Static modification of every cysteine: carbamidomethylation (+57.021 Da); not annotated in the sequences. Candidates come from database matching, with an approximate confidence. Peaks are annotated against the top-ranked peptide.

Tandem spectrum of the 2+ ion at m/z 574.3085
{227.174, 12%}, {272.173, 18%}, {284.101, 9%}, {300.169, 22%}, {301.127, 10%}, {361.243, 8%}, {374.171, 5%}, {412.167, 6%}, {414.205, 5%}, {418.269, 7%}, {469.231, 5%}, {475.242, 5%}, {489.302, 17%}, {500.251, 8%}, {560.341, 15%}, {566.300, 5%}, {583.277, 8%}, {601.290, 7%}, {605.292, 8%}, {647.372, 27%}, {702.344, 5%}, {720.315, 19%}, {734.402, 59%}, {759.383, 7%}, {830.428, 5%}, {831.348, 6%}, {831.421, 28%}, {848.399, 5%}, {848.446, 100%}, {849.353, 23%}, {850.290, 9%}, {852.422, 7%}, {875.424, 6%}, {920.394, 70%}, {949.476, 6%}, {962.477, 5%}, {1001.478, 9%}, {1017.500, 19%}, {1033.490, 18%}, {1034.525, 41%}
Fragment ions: 361.243 y3 +ITK, 418.269 y4 +G, 489.302 y5 +A, 560.341 y6 +A, 647.372 y7 +S, 734.402 y8 +S, 848.446 y9 +N, 1034.525 y10 +W, 300.169 b2 +IW, 830.428 y9-H2O, 831.421 y9-NH3, 1017.500 y10-NH3, 272.173 a2, 301.127 WN internal
Putative IDs:
1. IWNSSAAGITK (99%)
Modified residues: none | Molecular formula: C51H82N14O16 | Monoisotopic mass: 1146.6033 Da | Precursor error: -0.8 ppm | Intensity explained: 57% | Bond coverage: 8 of 10 | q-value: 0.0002 | Protein's organism: Caulobacter vibrioides | Observed mass: 1146.602 Da

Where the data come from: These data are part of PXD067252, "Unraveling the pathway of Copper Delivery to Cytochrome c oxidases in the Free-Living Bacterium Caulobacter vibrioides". Origin (species): Caulobacter vibrioides NA1000. Sample conditions: strain: NA1000; material: whole cells. Proteolysis was carried out with trypsin. Spectrometer: timsTOF Pro.